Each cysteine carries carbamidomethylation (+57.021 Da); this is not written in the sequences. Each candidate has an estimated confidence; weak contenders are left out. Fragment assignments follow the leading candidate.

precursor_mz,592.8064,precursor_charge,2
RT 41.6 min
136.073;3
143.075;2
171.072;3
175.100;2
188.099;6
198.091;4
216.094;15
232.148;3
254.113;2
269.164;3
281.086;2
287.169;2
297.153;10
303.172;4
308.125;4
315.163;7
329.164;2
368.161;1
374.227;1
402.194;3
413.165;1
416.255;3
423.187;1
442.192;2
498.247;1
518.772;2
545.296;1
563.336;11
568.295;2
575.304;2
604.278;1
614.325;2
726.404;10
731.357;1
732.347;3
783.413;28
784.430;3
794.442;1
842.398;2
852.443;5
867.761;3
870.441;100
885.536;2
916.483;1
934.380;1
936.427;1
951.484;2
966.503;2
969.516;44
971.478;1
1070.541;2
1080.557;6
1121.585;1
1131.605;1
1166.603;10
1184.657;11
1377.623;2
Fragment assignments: 136.073: imm(Y); 188.099: a2; 198.091: b2-H2O; 216.094: b2; 287.169: a3; 297.153: b3-H2O; 303.172: y3; 315.163: b3; 402.194: b4; 416.255: y4; 442.192: b5-NH3; 563.336: y5; 604.278: b6-H2O; 726.404: y6; 783.413: y7; 852.443: y8-H2O; 870.441: y8; 936.427: b9-NH3; 951.484: y9-H2O; 969.516: y9; 1070.541: y10
Top candidate: NTVSGYFLAGR - confident
Mods: none
Elemental formula: C53H81N15O16
Mass error: -0.3 ppm
Explained intensity: 75%
From protein: Sodium/mannose cotransporter SLC5A10 (Slc5a10, Q5SWY8)
Location: 45-55
Species: Mus musculus
Observed mass: 1183.598 Da

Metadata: Organism of origin: Mus musculus. The protease here was trypsin. Instrument | TripleTOF 5600.